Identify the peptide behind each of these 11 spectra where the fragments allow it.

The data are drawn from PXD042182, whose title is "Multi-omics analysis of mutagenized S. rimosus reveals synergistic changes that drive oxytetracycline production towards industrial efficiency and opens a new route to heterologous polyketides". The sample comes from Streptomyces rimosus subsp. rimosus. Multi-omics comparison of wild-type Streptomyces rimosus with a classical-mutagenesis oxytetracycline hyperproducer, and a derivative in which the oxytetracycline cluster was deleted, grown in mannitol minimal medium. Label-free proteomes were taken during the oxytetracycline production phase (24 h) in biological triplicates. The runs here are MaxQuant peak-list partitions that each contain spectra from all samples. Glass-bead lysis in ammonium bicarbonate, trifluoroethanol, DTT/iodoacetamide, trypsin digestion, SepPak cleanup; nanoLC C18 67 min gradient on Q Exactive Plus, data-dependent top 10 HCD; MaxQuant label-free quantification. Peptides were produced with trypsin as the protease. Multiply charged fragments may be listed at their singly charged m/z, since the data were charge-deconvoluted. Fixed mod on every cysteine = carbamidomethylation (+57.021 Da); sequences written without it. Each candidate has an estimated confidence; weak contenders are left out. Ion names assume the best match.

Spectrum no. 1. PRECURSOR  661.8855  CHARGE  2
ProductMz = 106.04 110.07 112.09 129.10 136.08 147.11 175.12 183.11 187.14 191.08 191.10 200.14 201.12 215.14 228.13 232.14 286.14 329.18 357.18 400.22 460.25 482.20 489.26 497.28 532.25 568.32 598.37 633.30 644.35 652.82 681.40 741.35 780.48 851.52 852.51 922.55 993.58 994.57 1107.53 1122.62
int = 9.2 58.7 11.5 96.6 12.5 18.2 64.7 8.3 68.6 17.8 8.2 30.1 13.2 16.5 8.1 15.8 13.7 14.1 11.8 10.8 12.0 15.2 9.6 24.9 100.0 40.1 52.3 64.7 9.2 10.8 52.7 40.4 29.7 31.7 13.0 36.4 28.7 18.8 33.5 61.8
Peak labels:
y1 175.12
y11 1122.62
y6 681.40
y5 568.32
b10 922.55
y8 851.52
b2 200.14
y7 780.48
y10 993.58
y4 497.28
b3 329.18
immonium R-NH3 112.09
b4 400.22
b2-NH3 183.11
Best candidate: AKEAAAVLAPQPR at M+1, firm, 99%
Modified residues: none
Calculated mass: 1320.7514 Da
Matched intensity: 37%

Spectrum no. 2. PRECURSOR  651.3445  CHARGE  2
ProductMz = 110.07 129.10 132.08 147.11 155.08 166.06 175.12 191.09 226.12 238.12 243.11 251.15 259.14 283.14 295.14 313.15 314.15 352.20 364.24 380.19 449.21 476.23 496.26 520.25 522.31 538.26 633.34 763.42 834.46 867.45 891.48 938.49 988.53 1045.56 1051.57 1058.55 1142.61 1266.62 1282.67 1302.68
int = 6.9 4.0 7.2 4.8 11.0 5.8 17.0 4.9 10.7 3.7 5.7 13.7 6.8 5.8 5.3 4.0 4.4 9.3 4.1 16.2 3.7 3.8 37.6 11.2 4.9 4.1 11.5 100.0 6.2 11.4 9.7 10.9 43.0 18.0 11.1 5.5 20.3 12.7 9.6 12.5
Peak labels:
y7 763.42
y10 988.53
y4 496.26
y12 1142.61
y11 1045.56
y1 175.12
int PGPGA 380.19
b7-H2O 520.25
int GP 155.08
int PGA 226.12
y9 891.48
immonium H 110.07
y8 834.46
int GPGA 283.14
b4-H2O 295.14
b7 538.26
b4 313.15
b6-H2O 449.21
b3-H2O 238.12
Best candidate: TGPGPGAPAVPHSR at M+1, firm, 99%
Modified residues: none
Calculated mass: 1299.6684 Da
Matched intensity: 67%

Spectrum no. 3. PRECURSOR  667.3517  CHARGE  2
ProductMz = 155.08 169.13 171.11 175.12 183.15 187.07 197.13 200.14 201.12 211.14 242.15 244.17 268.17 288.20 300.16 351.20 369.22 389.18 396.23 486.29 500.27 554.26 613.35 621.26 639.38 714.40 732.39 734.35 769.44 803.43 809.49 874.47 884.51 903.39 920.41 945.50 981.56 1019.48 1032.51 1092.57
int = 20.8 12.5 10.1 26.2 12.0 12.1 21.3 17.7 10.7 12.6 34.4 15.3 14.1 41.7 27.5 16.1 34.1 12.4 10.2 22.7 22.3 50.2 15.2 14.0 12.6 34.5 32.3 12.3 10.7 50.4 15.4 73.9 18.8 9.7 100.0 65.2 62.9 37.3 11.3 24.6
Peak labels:
y8 874.47
y9 945.50
y7 803.43
y2 288.20
b3 242.15
y6 732.39
y1 175.12
y10 1092.57
Best candidate: AGLFAAASEIDLR, good, 90%
Modified residues: none
Calculated mass: 1332.7038 Da
Matched intensity: 33%

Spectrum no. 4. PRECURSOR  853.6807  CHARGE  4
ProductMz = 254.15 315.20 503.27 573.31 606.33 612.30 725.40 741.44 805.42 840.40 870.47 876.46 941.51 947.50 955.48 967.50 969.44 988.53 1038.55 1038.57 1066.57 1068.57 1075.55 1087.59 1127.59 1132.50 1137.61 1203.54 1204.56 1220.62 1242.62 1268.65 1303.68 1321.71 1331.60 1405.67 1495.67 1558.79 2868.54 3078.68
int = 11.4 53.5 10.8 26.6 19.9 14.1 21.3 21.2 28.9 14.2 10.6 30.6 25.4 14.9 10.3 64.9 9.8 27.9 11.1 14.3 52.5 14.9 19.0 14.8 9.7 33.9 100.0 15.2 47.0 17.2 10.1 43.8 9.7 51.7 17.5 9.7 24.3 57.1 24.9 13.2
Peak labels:
b11 1137.61
b9 967.50
y16 1558.79
y3 315.20
b10 1066.57
b12 1268.65
y9 876.46
y8 805.42
y6 606.33
y11 1075.55
y10 947.50
a10 1038.57
int PASVEQ 612.30
y26-NH3++ 1242.62
Best candidate: VIGHFINEGVAMVGEGIEPASVEQAAAQAGYPAK at M+1, good, 90%
Modified residues: none
Calculated mass: 3409.6976 Da
Matched intensity: 51%

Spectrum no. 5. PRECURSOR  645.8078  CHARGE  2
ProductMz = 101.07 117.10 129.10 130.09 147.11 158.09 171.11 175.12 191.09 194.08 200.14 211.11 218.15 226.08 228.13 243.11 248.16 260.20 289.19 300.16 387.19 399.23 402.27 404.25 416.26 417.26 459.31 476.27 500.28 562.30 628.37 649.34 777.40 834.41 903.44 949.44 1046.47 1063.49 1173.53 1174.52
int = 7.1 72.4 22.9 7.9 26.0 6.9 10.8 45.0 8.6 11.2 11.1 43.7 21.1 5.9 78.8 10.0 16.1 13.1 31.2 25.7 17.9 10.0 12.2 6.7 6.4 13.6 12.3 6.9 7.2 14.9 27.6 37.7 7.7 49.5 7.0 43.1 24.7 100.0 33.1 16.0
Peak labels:
y10 1063.49
b2 228.13
y8 834.41
b2-NH3 211.11
y9 949.44
y6 649.34
y11-H2O 1173.53
y3 289.19
y1 147.11
y10-NH3 1046.47
y1-H2O 129.10
y2 218.15
y11-NH3 1174.52
y5 562.30
y4 402.27
a2 200.14
int QN 243.11
y1-NH3 130.09
y7 777.40
immonium Q 101.07
Best candidate: VQNN[+0.9840]GQSCIAAK, firm, 99%
Modified residues: deamidation on N4
Calculated mass: 1289.6034 Da
Matched intensity: 64%

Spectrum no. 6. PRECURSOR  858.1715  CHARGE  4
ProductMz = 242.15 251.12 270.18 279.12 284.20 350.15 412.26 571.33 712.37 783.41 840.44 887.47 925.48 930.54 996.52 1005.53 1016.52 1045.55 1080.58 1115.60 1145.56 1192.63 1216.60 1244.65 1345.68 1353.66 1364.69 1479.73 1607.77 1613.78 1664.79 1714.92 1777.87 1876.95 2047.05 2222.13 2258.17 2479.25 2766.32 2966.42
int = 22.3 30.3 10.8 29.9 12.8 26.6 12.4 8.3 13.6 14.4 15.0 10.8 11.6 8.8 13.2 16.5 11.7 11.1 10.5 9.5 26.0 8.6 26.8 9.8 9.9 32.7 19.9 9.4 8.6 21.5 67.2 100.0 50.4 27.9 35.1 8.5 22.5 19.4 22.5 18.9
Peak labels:
y11 1353.66
a2 251.12
b2 279.12
y10 1216.60
b3 350.15
y9 1145.56
y24 2766.32
y13 1613.78
y21 2479.25
y26 2966.42
y8 1016.52
y7 887.47
y18 2222.13
Best candidate: MFAISLGDDGAELRPLEPYHAEEYLAHIDR at M+1, good, 90%
Modified residues: none
Calculated mass: 3427.6507 Da
Matched intensity: 34%

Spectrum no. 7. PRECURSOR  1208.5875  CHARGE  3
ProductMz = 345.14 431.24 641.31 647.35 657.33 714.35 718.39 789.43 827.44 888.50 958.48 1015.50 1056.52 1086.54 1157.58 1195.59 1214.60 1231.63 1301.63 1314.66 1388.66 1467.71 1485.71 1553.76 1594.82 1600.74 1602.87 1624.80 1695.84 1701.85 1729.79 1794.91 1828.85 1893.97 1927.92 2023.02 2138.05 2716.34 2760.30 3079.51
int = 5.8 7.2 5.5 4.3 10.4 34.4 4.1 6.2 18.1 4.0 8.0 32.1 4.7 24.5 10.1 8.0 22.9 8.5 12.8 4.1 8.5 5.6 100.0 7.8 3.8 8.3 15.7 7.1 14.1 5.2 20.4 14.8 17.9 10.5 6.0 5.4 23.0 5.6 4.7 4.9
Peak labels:
y17 1485.71
y8 714.35
y11 1015.50
y12 1086.54
b21 2138.05
y14 1214.60
y19 1729.79
y9 827.44
y20 1828.85
b18 1794.91
b17 1695.84
y15 1301.63
b19 1893.97
y7 657.33
y13 1157.58
y16 1388.66
y18 1600.74
y10 958.48
b15 1553.76
y5 431.24
b16 1624.80
y21 1927.92
b3 345.14
y29 2716.34
y17-H2O 1467.71
b20 2023.02
y32 3079.51
Best candidate: SQEAGASYIGPEHILAAVVEDPSSGAAGMLGPEGAGAR at M+1, firm, 99%
Modified residues: none
Calculated mass: 3621.7369 Da
Matched intensity: 85%

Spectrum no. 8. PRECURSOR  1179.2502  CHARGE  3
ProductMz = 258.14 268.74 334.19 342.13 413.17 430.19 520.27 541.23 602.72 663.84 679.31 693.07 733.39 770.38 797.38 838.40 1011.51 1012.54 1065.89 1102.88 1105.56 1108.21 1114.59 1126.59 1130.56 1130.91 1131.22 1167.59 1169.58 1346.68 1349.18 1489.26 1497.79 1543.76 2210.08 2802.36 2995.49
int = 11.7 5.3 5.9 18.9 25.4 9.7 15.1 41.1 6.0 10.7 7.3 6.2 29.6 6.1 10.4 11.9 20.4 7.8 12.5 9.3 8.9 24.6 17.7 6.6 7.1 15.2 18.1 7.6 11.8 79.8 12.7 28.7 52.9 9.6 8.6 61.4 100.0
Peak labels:
b28 2802.36
y31++ 1497.79
b5 541.23
y8 733.39
y31-NH3++ 1489.26
b4 413.17
b3 342.13
y5 520.27
y28++ 1349.18
b8 838.40
y2-NH3 258.14
y14++ 663.84
b11 1105.56
Best candidate: PDEAQPLSPGLRPGASQSAHPDRPGPADAAASGTQK at M+1, tentative, 60%

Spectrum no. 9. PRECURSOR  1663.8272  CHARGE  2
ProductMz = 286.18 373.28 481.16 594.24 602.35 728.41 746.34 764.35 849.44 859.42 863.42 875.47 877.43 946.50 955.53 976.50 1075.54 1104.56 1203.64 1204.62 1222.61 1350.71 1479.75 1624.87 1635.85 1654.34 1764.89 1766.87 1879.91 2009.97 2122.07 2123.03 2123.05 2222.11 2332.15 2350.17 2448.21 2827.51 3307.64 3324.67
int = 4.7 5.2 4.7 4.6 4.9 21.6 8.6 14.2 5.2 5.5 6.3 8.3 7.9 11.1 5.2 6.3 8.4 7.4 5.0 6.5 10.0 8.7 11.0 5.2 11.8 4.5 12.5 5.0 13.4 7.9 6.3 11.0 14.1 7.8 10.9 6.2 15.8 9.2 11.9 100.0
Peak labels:
p 3324.67
b7 764.35
y16 1879.91
y15 1764.89
y14 1635.85
y8 946.50
y12 1479.75
y20-NH3 2332.15
y10 1222.61
y11 1350.71
b7-H2O 746.34
y9 1075.54
y7 875.47
b8 877.43
b10 1104.56
b9 976.50
b8-H2O 859.42
y3 373.28
a8 849.44
b11 1203.64
y5 602.35
int SYDD 481.16
p-NH3++ 1654.34
Best candidate: LGISYDDIVQVLEDEGVEKFEASWNDLLK at M+2, firm, 99%
Modified residues: none
Calculated mass: 3323.6449 Da
Matched intensity: 66%

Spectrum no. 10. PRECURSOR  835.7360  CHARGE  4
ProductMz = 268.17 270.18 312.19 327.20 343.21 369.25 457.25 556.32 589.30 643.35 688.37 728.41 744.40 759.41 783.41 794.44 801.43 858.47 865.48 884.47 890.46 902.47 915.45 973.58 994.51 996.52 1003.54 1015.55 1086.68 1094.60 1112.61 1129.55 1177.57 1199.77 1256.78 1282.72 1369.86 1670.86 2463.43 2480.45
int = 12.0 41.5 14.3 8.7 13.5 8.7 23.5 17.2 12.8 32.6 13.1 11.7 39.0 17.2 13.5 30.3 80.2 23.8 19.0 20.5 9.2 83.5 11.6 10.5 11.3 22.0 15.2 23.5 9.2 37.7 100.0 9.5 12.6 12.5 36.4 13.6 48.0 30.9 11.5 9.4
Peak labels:
y11 1112.61
y9 902.47
y8 801.43
b3 270.18
y7 744.40
y11-H2O 1094.60
y6 643.35
b9 858.47
y10 1015.55
y4 457.25
y9-H2O 884.47
y5 556.32
int PLT 312.19
y13 1282.72
y8-H2O 783.41
y3 343.21
b7 688.37
int GLP 268.17
y25-H2O 2463.43
int AVVG 327.20
b4 369.25
Best candidate: VAVVGFDGLPIGLALATVHLIGIPLTGTSVNPAR at M+1, good, 90%
Modified residues: none
Calculated mass: 3337.9126 Da
Matched intensity: 65%

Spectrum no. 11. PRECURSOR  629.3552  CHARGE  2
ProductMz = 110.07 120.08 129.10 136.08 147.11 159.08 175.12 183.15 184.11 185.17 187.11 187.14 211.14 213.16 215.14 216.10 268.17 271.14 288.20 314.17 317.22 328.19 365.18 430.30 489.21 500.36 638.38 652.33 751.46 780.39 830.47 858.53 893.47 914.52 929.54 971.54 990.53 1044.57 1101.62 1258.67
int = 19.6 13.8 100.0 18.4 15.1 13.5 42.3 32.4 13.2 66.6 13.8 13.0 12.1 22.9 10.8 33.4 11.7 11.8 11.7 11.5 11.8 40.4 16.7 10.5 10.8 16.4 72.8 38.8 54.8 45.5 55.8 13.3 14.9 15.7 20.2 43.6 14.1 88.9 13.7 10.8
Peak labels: -
Best candidate: none found